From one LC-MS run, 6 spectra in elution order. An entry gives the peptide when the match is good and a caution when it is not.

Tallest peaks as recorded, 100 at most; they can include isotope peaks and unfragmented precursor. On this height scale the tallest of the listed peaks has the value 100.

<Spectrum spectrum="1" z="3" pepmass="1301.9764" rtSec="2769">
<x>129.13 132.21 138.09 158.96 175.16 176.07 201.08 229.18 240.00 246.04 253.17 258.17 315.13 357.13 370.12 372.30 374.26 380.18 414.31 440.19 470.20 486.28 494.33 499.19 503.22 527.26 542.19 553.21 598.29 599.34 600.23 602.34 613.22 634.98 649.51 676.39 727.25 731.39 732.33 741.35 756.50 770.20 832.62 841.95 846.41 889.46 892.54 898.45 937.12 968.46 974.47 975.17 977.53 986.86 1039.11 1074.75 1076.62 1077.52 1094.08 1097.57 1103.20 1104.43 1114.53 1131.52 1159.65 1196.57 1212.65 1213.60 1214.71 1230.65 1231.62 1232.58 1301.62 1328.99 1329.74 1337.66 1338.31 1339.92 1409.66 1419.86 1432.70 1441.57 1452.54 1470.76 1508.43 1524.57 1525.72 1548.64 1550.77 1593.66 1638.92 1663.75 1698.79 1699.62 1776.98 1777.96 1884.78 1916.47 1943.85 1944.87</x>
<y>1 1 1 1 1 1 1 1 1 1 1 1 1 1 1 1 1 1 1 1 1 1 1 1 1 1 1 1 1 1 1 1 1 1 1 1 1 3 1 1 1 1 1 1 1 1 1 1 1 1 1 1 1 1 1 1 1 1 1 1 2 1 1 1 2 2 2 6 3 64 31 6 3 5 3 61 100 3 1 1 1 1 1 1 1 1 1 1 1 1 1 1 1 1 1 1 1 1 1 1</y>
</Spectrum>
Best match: not identified

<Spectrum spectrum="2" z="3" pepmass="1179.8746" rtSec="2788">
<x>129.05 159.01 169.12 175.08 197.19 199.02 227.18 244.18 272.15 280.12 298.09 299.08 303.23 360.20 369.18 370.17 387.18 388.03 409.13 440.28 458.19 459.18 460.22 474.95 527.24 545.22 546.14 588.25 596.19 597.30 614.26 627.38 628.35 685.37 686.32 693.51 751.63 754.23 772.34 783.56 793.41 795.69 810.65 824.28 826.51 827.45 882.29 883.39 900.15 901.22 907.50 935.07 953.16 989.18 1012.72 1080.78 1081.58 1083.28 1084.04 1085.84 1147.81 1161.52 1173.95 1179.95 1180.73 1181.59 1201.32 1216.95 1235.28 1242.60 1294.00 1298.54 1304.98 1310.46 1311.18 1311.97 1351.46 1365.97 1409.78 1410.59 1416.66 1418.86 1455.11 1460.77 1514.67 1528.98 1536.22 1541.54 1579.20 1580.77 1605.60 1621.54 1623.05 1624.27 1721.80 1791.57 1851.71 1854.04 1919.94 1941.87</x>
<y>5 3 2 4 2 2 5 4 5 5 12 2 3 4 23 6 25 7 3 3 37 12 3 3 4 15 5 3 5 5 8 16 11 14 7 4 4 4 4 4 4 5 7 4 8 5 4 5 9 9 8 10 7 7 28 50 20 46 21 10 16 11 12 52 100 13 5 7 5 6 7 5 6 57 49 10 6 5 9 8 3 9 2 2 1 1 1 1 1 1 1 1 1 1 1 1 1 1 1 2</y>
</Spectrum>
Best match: (ac)-ATTAASSASEPEVEPQAGPEAEGEEDEAKPAGVQR (confidence 90%)
Formula: C145H229N41O62; Precursor error: -0.2 ppm; Explained intensity: 40%; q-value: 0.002; Taxon: Mus musculus; Stretches of unproven order: A1-A4, S7-E10, P11-V13, P15-A17, G18-E20, G23-E27, A28-K29, P30-V33
Ions assigned: y1 at 175.08, b2-H2O at 197.19, b3-H2O at 298.09, y2 at 303.23, b4-H2O at 369.18, b4-H2O iso1 at 370.17, b4 at 387.18, b4 iso1 at 388.03, b5-H2O at 440.28, b5 at 458.19, b6-H2O at 527.24, b6 at 545.22, b6 iso1 at 546.14, b7-H2O at 614.26, y6 at 627.38, b8-H2O at 685.37, b8-H2O iso1 at 686.32, y13++ at 693.51, b9-H2O at 772.34, y15++ at 793.41, y8 at 826.51, y8 iso1 at 827.45, y18++ at 935.07, b21++ at 1012.72, y21++ at 1083.28, y22++ at 1147.81, prec-H2O+++ at 1173.95, y25++ at 1310.46, y14 at 1514.67

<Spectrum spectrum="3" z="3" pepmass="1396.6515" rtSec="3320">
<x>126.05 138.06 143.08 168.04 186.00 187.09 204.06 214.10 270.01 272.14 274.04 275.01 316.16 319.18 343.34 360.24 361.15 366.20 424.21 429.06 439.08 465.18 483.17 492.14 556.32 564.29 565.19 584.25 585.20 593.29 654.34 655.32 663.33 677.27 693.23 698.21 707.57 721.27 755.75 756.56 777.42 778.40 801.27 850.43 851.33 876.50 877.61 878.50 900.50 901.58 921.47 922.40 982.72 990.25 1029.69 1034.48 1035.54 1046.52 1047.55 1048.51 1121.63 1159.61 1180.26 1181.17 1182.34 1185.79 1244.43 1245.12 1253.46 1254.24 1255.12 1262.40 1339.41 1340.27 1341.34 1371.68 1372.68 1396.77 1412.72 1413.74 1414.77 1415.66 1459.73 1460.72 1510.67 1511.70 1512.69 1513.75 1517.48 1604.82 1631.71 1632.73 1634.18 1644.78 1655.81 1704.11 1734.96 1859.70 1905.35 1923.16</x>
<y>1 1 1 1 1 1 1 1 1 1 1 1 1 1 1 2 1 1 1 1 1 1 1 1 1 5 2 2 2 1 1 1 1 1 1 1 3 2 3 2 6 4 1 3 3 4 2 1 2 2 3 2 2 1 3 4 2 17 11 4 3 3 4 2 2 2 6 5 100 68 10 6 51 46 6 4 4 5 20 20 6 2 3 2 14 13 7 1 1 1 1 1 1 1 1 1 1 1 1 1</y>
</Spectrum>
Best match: unassigned

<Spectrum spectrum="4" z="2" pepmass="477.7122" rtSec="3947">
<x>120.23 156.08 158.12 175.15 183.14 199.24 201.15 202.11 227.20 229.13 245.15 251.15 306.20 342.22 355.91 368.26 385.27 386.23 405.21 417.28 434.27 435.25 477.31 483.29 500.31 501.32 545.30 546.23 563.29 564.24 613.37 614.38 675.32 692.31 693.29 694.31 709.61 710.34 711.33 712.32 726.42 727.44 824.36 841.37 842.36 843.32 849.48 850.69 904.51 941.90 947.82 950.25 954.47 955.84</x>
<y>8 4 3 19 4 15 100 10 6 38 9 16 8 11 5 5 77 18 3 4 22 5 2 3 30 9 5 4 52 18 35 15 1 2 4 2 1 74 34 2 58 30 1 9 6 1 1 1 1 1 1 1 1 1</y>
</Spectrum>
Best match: (ac)-AMFEQMR (confidence 99%)
Formula: C40H63N11O12S2; Precursor error: -0.1 ppm; Explained intensity: 37%; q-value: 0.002; Taxon: Mus musculus; Stretches of unproven order: none
Ions assigned: imm. F at 120.23, y1-NH3 at 158.12, y1 at 175.15, b2-H2O at 227.20, b2 at 245.15, y2 at 306.20, y5++ at 355.91, y3-NH3 at 417.28, y3 at 434.27, y3 iso1 at 435.25, y4-H2O at 545.30, y4 at 563.29, y4 iso1 at 564.24, y5-H2O at 692.31, y5-NH3 at 693.29, y5-NH3 iso1 at 694.31, y5 at 710.34, y5 iso1 at 711.33, y6 at 841.37, y6 iso1 at 842.36

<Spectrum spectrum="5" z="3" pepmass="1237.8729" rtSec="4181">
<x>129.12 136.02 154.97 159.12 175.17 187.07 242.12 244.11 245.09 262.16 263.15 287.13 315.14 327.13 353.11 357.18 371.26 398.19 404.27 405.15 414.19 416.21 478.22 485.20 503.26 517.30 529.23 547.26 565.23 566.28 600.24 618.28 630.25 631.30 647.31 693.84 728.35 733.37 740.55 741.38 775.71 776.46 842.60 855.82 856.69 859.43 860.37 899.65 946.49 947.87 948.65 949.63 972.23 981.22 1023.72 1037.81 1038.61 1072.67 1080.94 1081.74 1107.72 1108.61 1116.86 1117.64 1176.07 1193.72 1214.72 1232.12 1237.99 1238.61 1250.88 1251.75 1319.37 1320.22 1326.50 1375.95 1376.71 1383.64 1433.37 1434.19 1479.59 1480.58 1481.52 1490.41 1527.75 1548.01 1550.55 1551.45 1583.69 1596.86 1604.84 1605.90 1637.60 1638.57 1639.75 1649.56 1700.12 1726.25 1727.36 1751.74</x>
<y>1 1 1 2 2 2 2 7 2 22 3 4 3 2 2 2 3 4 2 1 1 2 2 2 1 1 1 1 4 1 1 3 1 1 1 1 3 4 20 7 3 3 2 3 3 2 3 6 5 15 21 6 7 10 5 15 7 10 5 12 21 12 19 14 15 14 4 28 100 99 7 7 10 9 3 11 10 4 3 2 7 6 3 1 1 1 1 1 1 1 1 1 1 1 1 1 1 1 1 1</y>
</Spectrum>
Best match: unidentified

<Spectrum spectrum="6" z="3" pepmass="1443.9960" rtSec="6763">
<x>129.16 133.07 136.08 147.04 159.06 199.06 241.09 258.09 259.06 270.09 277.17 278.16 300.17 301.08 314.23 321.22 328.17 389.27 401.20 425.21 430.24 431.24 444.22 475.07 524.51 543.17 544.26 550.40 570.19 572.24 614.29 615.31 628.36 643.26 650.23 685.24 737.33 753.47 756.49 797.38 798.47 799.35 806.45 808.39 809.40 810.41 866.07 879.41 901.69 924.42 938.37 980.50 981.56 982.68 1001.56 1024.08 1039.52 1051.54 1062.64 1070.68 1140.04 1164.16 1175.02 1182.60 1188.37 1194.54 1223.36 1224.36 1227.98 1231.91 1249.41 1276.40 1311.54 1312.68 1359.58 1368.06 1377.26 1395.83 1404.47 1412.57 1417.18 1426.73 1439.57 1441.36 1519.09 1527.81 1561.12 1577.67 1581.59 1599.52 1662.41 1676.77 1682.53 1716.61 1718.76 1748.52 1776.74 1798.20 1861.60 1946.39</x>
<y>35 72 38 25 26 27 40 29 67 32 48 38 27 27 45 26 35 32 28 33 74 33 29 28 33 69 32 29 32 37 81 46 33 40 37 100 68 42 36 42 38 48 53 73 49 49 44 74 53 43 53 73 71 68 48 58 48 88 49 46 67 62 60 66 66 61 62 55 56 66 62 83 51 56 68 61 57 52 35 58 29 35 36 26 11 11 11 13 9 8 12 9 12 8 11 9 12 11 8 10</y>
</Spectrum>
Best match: not identified

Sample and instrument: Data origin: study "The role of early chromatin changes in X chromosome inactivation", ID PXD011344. The sample was prepared from Mus musculus. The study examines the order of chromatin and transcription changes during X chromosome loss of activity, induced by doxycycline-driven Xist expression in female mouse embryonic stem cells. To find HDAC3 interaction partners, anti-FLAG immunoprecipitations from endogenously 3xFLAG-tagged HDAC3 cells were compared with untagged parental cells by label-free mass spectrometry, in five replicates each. Proteins were proteolysed with trypsin. For these measurements the instrument was Orbitrap Fusion and fragmentation was done by HCD. Fragment tolerance: 0.5 m/z.